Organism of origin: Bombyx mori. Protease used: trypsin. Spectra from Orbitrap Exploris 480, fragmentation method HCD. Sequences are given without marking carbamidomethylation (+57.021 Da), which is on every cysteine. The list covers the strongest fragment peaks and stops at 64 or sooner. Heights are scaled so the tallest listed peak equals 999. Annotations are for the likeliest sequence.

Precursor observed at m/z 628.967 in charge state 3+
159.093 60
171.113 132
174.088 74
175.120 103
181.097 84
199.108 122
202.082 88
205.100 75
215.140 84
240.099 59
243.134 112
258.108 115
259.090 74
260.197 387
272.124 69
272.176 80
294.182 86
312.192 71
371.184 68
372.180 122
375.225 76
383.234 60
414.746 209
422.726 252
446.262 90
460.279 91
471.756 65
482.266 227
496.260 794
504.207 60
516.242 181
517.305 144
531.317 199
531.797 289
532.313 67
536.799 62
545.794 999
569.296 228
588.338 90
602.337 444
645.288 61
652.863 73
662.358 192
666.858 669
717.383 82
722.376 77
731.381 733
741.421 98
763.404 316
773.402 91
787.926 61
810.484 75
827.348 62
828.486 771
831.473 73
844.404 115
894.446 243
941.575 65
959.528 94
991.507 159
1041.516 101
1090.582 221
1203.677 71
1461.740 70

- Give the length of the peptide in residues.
  17 residues.

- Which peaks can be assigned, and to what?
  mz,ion
174.088,a2
202.082,b2
260.197,y2
460.279,y4
516.242,b5
531.317,y5
645.288,b6
662.358,y6
763.404,y7
827.348,b8-NH3
894.446,y8
1041.516,y9

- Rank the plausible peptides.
  #1 NSTNVEQAFMTMAAEIK: confident, 99%